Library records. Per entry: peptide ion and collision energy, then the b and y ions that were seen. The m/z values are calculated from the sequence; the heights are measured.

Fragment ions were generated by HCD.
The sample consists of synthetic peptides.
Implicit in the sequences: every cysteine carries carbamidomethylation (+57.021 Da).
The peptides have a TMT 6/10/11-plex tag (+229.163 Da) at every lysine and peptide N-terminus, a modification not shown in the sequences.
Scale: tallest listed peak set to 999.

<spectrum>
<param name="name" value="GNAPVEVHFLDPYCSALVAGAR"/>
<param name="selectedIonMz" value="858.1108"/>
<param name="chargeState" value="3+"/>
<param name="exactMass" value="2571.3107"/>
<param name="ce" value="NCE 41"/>
<peak_mz>175.119 246.156 287.192 303.178 374.215 401.235 472.272 473.283 517.285 569.324 586.367 590.819 657.404 668.393 704.875 744.436 797.435 896.504 904.467 1033.563 1067.530 1164.583 1279.610 1392.694 1539.762</peak_mz>
<intensity>140 10 40 40 70 140 659 120 180 70 40 30 40 310 50 70 999 500 80 20 40 609 50 30 20</intensity>
<annotation>"y1" "y2" "b1" "y3" "y4" "b2" "b3" "y5" "b8 2+" "b4" "y6" "b9 2+" "y7" "b5" "b11 2+" "y8" "b6" "b7" "y9" "b8" "y10" "y11" "y12" "y13" "y14"</annotation>
</spectrum>

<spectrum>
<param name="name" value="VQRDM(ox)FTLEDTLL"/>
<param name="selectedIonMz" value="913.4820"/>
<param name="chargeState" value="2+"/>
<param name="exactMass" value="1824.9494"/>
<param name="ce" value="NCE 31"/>
<peak_mz>132.102 245.186 329.239 346.234 457.297 511.768 562.292 590.303 613.398 618.834 683.355 728.425 740.869 791.393 847.935 875.461 1123.577 1236.661 1365.703 1480.730 1581.778</peak_mz>
<intensity>10 110 80 10 20 20 60 10 20 80 200 160 999 749 390 10 10 30 20 30 20</intensity>
<annotation>"y1" "y2" "b1" "y3" "b2" "b6 2+" "b7 2+" "y5" "b3" "b8 2+" "b9 2+" "b4" "b10 2+" "b11 2+" "b12 2+" "b5" "b7" "b8" "b9" "b10" "b11"</annotation>
</spectrum>

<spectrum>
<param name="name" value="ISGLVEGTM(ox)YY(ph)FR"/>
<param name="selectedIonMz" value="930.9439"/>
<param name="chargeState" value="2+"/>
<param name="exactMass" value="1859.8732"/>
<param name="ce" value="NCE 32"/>
<peak_mz>175.119 322.187 343.254 430.286 487.308 565.217 600.392 699.460 728.280 828.503 885.524 986.572 1033.385 1133.607 1162.427 1261.496 1518.633 1686.769</peak_mz>
<intensity>440 120 999 400 270 90 589 549 120 589 150 190 190 70 70 70 140 60</intensity>
<annotation>"y1" "y2" "b1" "b2" "b3" "y3" "b4" "b5" "y4" "b6" "b7" "b8" "y7" "b9" "y8" "y9" "y12" "b12"</annotation>
</spectrum>

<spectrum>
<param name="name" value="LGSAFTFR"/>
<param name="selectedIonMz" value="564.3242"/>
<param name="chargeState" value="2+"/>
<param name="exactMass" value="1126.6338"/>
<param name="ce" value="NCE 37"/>
<peak_mz>175.119 322.187 343.254 400.276 423.235 487.308 558.345 570.303 641.341 705.413 728.373 785.394 806.461</peak_mz>
<intensity>999 150 320 120 60 250 919 80 70 869 110 759 709</intensity>
<annotation>"y1" "y2" "b1" "b2" "y3" "b3" "b4" "y4" "y5" "b5" "y6" "y7" "b6"</annotation>
</spectrum>

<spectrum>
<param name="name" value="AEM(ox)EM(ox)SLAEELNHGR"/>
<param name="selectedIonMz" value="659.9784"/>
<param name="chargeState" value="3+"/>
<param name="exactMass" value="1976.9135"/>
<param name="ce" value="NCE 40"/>
<peak_mz>175.119 185.103 232.140 298.667 301.207 363.188 369.199 430.250 463.228 483.242 577.285 596.326 706.328 725.369 853.363 854.411 925.449 940.395 1038.533 1125.565</peak_mz>
<intensity>470 30 290 50 270 180 260 709 60 380 599 490 879 619 110 509 999 170 130 180</intensity>
<annotation>"y1" "y3 2+" "y2" "y5 2+" "b1" "y6 2+" "y3" "b2" "y8 2+" "y4" "b3" "y5" "b4" "y6" "b5" "y7" "y8" "b6" "y9" "y10"</annotation>
</spectrum>